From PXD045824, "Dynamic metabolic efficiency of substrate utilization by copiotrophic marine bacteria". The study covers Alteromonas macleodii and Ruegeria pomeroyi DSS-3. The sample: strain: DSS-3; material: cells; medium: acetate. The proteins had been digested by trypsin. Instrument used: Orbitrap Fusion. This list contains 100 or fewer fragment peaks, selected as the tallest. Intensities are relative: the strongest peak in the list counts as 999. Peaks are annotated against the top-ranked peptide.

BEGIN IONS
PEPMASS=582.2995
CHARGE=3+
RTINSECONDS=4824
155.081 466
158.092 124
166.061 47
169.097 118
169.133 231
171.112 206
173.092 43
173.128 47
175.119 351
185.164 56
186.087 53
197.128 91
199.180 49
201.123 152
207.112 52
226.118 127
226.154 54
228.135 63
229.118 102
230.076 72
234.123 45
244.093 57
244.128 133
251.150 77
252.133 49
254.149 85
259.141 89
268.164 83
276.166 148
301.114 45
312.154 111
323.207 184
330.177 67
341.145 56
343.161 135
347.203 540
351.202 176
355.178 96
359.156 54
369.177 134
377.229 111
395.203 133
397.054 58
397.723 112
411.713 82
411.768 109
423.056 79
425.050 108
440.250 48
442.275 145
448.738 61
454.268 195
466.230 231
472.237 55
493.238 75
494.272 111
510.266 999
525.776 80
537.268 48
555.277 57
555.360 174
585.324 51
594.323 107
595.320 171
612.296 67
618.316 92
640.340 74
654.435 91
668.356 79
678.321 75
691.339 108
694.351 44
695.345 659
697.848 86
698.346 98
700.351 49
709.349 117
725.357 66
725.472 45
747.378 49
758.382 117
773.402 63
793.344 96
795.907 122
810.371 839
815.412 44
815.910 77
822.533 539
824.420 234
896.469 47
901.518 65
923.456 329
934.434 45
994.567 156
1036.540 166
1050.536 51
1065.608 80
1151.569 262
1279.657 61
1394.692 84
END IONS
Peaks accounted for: 155.081 b(2); 158.092 y(1)-NH3; 169.133 internal PV-CO; 173.092 internal AT; 175.119 y(1); 186.087 internal NA; 197.128 internal PV; 201.123 internal DL-CO; 229.118 internal DL; 230.076 internal DN; 234.123 b(3)-H2O; 244.128 internal DK; 252.133 b(3); 254.149 internal GPV; 259.141 y(2)-NH3; 276.166 y(2); 301.114 internal DNA; 312.154 internal PVD; 323.207 a(4); 330.177 y(3)-NH3; 347.203 y(3); 351.202 b(4); 355.178 b(7)(2+); 359.156 internal DKD; 369.177 internal GPVD; 440.250 internal PVDK; 466.230 b(5); 472.237 internal DKDL; 493.238 y(4)-NH3; 510.266 y(4); 525.776 b(10)(2+); 555.277 internal PVDKD; 594.323 b(6); 618.316 b(12)(2+); 640.340 y(11)(2+); 668.356 internal PVDKDL; 678.321 y(6)-NH3; 691.339 b(7)-H2O; 695.345 y(6); 697.848 y(12)(2+); 698.346 y(12)(2+) 13C; 709.349 b(7); 747.378 y(13)(2+); 793.344 y(7)-NH3; 795.907 y(14)(2+); 810.371 y(7); 815.412 y(15)-H2O(2+); 815.910 y(15)-NH3(2+); 824.420 y(15)(2+); 923.456 y(8); 1036.540 y(9); 1050.536 b(10); 1151.569 y(10); 1279.657 y(11); 1394.692 y(12)
ID: PGPVDKDLLDNAYATR
How sure: 99%
Formula: C76H121N21O26
Monoisotopic mass: 1743.8792 Da
Intensity explained: 67%
Cleavages seen: 14 of 15
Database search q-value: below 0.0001
From protein: Transcriptional regulator, LuxR family/sensory box protein (SPO1346, Q5LTR7)
Protein positions: 2-17
Protein's organism: Ruegeria pomeroyi
Residues whose order the peaks leave open: N11-A12
Further peaks fit a co-eluting peptide: VAGDPAVLGPLR [z=2] - 171.112 b(2); 228.135 b(3); 343.161 b(4); 442.275 y(4); 555.360 y(5); 994.567 y(10); 1065.608 y(11)